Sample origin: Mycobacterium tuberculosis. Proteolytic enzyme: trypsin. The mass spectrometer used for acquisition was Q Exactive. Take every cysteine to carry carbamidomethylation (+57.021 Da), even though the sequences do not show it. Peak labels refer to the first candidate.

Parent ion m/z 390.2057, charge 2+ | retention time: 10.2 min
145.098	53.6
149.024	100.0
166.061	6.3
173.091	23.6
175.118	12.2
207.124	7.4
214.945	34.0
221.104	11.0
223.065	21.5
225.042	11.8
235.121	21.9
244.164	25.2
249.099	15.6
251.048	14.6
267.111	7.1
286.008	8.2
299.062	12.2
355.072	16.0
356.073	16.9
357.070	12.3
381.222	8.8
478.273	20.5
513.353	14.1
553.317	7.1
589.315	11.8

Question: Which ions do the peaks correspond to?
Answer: y2 at 244.164, y3 at 381.222, y4 at 478.273, b2 at 173.091, y5-H2O at 589.315, a2 at 145.098

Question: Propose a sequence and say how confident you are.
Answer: TAEPHPK [very strong, 98%]

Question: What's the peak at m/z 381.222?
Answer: The peak at m/z 381.222 is the ion y3, which here means the last 3 residues (HPK), charge 1+.